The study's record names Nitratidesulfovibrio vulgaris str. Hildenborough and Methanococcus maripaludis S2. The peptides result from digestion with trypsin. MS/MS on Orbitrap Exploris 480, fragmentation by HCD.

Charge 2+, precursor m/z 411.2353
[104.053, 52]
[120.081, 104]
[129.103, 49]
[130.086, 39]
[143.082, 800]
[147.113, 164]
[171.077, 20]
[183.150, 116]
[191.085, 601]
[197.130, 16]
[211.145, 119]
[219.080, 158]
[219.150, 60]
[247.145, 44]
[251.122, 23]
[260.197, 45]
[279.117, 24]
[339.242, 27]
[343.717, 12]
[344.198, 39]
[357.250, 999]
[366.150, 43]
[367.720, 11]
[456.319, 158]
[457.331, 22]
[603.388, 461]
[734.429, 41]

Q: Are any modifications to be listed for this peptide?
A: No.

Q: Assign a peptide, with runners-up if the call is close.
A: SMFVPIK (prob. 0.99)

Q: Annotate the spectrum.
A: 357.250: y3, 191.085: a2, 603.388: y5, 147.113: y1, 456.319: y4, 219.080: b2, 211.145: internal PI, 183.150: internal PI-CO, 120.081: Imm-F, 219.150: internal FV-CO, 104.053: Imm-M, 129.103: y1-H2O, 260.197: y2, 247.145: internal FV, 366.150: b3, 734.429: y6, 344.198: internal FVP, 130.086: y1-NH3, 339.242: y3-H2O, 279.117: internal MF, 251.122: internal MF-CO, 197.130: internal VP, 367.720: y6^2

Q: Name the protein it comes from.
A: Small ribosomal subunit protein uS19 (rps19, Q6LX07, Methanococcus maripaludis), residues 155 to 161.

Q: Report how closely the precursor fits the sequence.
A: Since the calculated m/z is 411.2331, the error works out to +5.3 ppm.